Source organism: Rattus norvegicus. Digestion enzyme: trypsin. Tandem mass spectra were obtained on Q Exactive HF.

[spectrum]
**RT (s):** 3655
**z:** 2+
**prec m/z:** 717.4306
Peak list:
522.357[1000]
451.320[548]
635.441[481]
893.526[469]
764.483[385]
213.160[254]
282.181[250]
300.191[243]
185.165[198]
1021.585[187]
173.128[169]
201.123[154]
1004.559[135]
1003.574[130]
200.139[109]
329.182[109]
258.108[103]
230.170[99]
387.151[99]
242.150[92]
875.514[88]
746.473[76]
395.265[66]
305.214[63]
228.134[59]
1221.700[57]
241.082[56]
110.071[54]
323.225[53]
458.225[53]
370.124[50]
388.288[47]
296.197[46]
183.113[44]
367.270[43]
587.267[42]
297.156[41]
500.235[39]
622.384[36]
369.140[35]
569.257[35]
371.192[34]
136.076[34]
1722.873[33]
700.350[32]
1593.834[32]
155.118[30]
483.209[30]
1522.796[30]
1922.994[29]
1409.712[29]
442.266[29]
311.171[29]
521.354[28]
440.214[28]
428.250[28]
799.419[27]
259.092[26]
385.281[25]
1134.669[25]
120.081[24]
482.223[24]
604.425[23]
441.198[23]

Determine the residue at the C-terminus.
Lysine, symbol K.

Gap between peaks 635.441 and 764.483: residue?
Taking the difference yields 129.042, in agreement with glutamate (E), residue mass 129.043.

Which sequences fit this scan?
* VLSLQEEIAK[TMTpro], probability 0.99

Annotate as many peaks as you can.
173.128,internal LS-CO
183.113,internal LS-H2O
185.165,a2
201.123,internal LS
213.160,b2
241.082,internal EE-H2O
242.150,internal LQ
258.108,internal QE
259.092,internal EE
282.181,b3-H2O
300.191,b3
305.214,tag ion
311.171,internal SLQ-H2O
329.182,internal SLQ
369.140,internal QEE-H2O
371.192,internal LQE
387.151,internal QEE
395.265,b4-H2O
442.266,internal LSLQ
451.320,y1
458.225,internal SLQE
500.235,internal LQEE
522.357,y2
635.441,y3
746.473,y4-H2O
764.483,y4
799.419,b7
875.514,y5-H2O
893.526,y5
1003.574,y6-H2O
1004.559,y6-NH3
1021.585,y6
1134.669,y7
1221.700,y8

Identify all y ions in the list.
y1, y2, y3, y4, y5, y6, y7 and y8.

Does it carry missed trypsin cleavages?
There are none.

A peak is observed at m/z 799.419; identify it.
Ion b7 is the peak at m/z 799.419: the first 7 residues (VLSLQEE), charge 1+.